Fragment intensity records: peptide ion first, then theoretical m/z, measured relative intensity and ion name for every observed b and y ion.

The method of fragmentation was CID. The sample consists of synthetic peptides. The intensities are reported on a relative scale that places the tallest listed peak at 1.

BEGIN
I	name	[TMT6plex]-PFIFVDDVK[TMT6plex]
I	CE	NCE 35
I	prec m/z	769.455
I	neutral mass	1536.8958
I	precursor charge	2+
# Ion m/z	Abundance	annotation
376.276	0.40	y1
474.291	0.24	b2
475.344	1.00	y2
476.271	0.45	y6 2+
587.375	0.37	b3
590.371	0.52	y3
606.347	0.02	y8 2+
705.398	0.67	y4
734.444	0.19	b4
804.466	0.60	y5
833.512	0.11	b5
948.539	0.07	b6
951.535	0.23	y6
1063.566	0.48	b7
1064.619	0.97	y7
1162.635	0.04	b8
1211.687	0.05	y8
END

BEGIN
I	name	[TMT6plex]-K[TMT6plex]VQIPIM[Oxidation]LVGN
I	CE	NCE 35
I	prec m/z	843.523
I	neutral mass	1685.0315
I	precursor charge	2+
# Ion m/z	Abundance	annotation
402.235	0.02	y4
512.850	0.04	b5 2+
549.270	0.02	y5
569.392	0.18	b6 2+
587.428	0.07	b1
642.909	0.60	b7 2+
686.497	0.07	b2
699.451	1.00	b8 2+
748.986	0.73	b9 2+
759.407	0.16	y7
777.496	0.46	b10 2+
814.555	0.16	b3
872.491	0.02	y8
927.639	0.78	b4
1137.776	0.12	b6
1284.811	0.04	b7
1397.896	0.01	b8
END

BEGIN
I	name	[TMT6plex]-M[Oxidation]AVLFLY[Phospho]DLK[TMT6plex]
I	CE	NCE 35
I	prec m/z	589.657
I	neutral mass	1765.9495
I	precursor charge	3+
# Ion m/z	Abundance	annotation
376.276	1.00	y1
377.206	0.19	b1
424.212	0.05	y4 2+
448.243	0.03	b2
480.754	0.19	y5 2+
489.360	0.22	y2
547.311	0.15	b3
554.288	0.28	y6 2+
604.387	0.13	y3
610.830	0.04	y7 2+
660.395	0.18	b4
695.883	0.03	y9 2+
807.464	0.25	b5
847.416	0.11	y4
920.548	0.05	b6
960.500	0.01	y5
1278.604	0.08	b8
END

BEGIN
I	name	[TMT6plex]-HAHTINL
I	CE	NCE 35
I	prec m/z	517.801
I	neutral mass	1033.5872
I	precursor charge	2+
# Ion m/z	Abundance	annotation
246.145	0.10	y2
338.690	0.15	b4 2+
359.229	0.07	y3
367.229	0.03	b1
395.232	0.20	b5 2+
438.266	0.10	b2
452.254	1.00	b6 2+
460.277	0.03	y4
575.325	0.13	b3
597.336	0.03	y5
668.373	0.02	y6
676.373	0.09	b4
789.457	0.18	b5
END

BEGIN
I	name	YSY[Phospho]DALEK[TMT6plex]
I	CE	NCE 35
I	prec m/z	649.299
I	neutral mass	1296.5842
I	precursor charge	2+
# Ion m/z	Abundance	annotation
251.103	0.03	b2
345.223	0.03	y4 2+
376.276	0.68	y1
494.132	0.08	b3
505.318	1.00	y2
524.252	0.03	y6 2+
567.768	0.05	y7 2+
609.159	0.31	b4
618.402	0.67	y3
680.196	0.16	b5
689.440	0.19	y4
793.280	0.20	b6
804.466	0.14	y5
922.323	0.23	b7
1047.496	0.09	y6
END

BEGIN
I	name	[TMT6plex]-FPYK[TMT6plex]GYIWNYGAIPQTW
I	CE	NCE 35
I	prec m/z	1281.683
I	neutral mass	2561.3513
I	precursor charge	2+
# Ion m/z	Abundance	annotation
377.239	0.01	b1
531.256	0.21	y4
644.340	0.04	y5
715.377	0.01	y6
757.434	0.01	b8 2+
814.456	0.08	b9 2+
895.987	0.15	b10 2+
924.498	0.20	b11 2+
935.462	0.02	y8
960.016	1.00	b12 2+
963.509	0.02	y14 2+
994.613	0.05	b4
1016.558	0.87	b13 2+
1051.634	0.03	b5
1093.567	0.01	y16 2+
1129.114	0.12	b15 2+
1179.638	0.09	b16 2+
1214.697	0.10	b6
1235.584	0.03	y10
1327.781	0.13	b7
1348.668	0.02	y11
1513.861	0.04	b8
1627.904	0.06	b9
1790.967	0.04	b10
1847.989	0.02	b11
1919.026	0.07	b12
END

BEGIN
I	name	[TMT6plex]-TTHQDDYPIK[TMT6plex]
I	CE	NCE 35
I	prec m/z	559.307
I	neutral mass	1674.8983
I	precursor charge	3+
# Ion m/z	Abundance	annotation
293.710	0.17	y3 2+
331.218	0.09	b1
349.195	0.11	b4 2+
375.242	0.09	y4 2+
376.276	0.31	y1
406.709	0.17	b5 2+
464.222	0.91	b6 2+
489.360	0.26	y2
490.269	0.09	y6 2+
545.754	0.74	b7 2+
569.324	0.14	b3
586.413	1.00	y3
594.280	0.17	b8 2+
650.822	0.06	b9 2+
749.476	0.17	y4
864.503	0.03	y5
927.437	0.06	b6
979.530	0.06	y6
1090.500	0.09	b7
END

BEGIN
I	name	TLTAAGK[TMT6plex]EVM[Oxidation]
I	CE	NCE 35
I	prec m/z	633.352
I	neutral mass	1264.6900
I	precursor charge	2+
# Ion m/z	Abundance	annotation
215.139	0.02	b2
265.122	0.16	y2
316.187	0.05	b3
387.224	0.07	b4
394.164	0.07	y3
436.774	0.02	b7 2+
440.244	0.40	y6 2+
458.261	0.16	b5
475.763	0.35	y7 2+
501.295	0.23	b8 2+
515.282	0.09	b6
526.286	1.00	y8 2+
550.829	0.98	b9 2+
582.828	0.42	y9 2+
751.422	0.14	y4
808.444	0.88	y5
872.540	0.35	b7
879.481	0.42	y6
950.518	0.14	y7
1001.583	0.37	b8
1051.566	0.09	y8
1100.651	0.33	b9
END

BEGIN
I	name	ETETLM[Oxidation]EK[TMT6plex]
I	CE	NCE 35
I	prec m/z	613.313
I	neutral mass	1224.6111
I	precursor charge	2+
# Ion m/z	Abundance	annotation
231.098	0.02	b2
360.140	0.03	b3
376.276	0.46	y1
383.223	0.09	y4 2+
433.746	0.23	y5 2+
461.188	0.03	b4
498.268	0.20	y6 2+
505.318	0.56	y2
548.792	0.02	y7 2+
574.272	0.15	b5
652.354	1.00	y3
721.307	0.06	b6
765.438	0.19	y4
850.350	0.08	b7
866.485	0.16	y5
995.528	0.02	y6
END

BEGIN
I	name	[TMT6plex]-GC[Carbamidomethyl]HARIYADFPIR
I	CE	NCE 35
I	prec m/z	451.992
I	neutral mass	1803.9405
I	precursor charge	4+
# Ion m/z	Abundance	annotation
175.119	0.04	y1
193.132	0.09	y3 2+
266.666	0.05	y4 2+
288.203	0.08	y2
292.644	0.03	b3 2+
328.163	0.02	b4 2+
363.194	0.05	b7 3+
384.217	0.01	y9 3+
385.256	0.54	y3
386.873	0.08	b8 3+
406.213	0.02	b5 2+
425.215	0.65	b9 3+
441.229	0.19	y7 2+
447.222	0.01	b2
462.755	0.02	b6 2+
474.238	0.09	b10 3+
497.771	0.02	y8 2+
506.589	0.01	b11 3+
506.926	0.01	y12 3+
532.324	0.10	y4
544.287	0.08	b7 2+
575.822	0.03	y9 2+
579.806	0.08	b8 2+
611.341	0.05	y10 2+
637.319	1.00	b9 2+
647.351	0.09	y5
710.853	0.24	b10 2+
END

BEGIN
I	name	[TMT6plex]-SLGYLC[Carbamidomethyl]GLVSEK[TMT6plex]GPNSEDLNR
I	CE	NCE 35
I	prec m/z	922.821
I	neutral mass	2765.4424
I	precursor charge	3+
# Ion m/z	Abundance	annotation
317.202	0.04	b1
402.246	0.39	y3
424.199	0.09	y7 2+
430.286	0.09	b2
472.725	0.04	y8 2+
487.308	0.13	b3
517.273	0.17	y4
646.315	0.04	y5
650.371	0.26	b4
679.865	0.26	y10 2+
733.348	0.13	y6
744.386	0.13	y11 2+
763.455	0.26	b5
787.902	0.22	y12 2+
837.436	0.26	y13 2+
847.390	0.13	y7
883.500	0.57	b12 2+
893.978	0.22	y14 2+
912.010	0.13	b13 2+
944.443	0.17	y8
960.537	0.09	b14 2+
980.507	0.22	b7
1001.465	0.48	y9
1002.505	0.30	y16 2+
1017.558	0.22	b15 2+
1059.047	0.13	y17 2+
1061.074	0.09	b16 2+
1093.591	0.35	b8
1125.596	0.26	b17 2+
1140.578	0.17	y18 2+
1169.089	0.39	y19 2+
1183.109	1.00	b18 2+
1192.660	0.22	b9
1225.631	0.26	y20 2+
1239.651	0.09	b19 2+
1279.692	0.09	b10
1296.673	0.48	b20 2+
1358.723	0.09	y10
1408.734	0.09	b11
1574.797	0.09	y12
1673.866	0.04	y13
END

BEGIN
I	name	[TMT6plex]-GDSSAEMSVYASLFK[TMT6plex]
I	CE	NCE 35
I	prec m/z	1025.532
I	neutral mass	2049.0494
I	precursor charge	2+
# Ion m/z	Abundance	annotation
376.276	0.24	y1
402.219	0.11	b2
489.251	0.08	b3
523.344	0.35	y2
572.334	0.11	y8 2+
576.283	0.20	b4
636.428	0.12	y3
647.320	0.15	b5
723.460	0.43	y4
737.894	0.04	y11 2+
776.362	0.48	b6
781.410	0.01	y12 2+
794.497	0.30	y5
824.926	0.12	y13 2+
907.403	0.31	b7
957.561	1.00	y6
994.435	0.94	b8
1056.629	0.27	y7
1093.503	0.33	b9
1143.661	0.37	y8
1256.567	0.31	b10
1274.702	0.31	y9
1327.604	0.34	b11
1403.744	0.15	y10
1414.636	0.08	b12
1474.781	0.14	y11
1527.720	0.01	b13
1561.813	0.02	y12
1648.845	0.23	y13
1674.788	0.21	b14
END

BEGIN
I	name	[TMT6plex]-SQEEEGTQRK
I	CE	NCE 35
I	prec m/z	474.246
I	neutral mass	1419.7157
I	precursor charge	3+
# Ion m/z	Abundance	annotation
295.174	0.45	y5 2+
303.214	0.09	y2
317.202	0.18	b1
359.696	0.55	y6 2+
424.217	0.27	y7 2+
431.272	0.36	y3
445.261	0.55	b2
532.320	0.27	y4
574.303	1.00	b3
589.342	0.82	y5
637.812	0.45	b9 2+
703.346	0.64	b4
718.384	0.36	y6
832.389	0.27	b5
END

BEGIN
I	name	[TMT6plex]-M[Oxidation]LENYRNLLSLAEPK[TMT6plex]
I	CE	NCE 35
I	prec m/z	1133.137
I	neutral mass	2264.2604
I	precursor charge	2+
# Ion m/z	Abundance	annotation
473.328	1.00	y2
602.371	0.09	y3
673.408	0.09	y4
786.492	0.09	y5
873.524	0.18	y6
896.977	0.09	b13 2+
1592.867	0.09	b11
1663.904	0.18	b12
1792.947	0.73	b13
END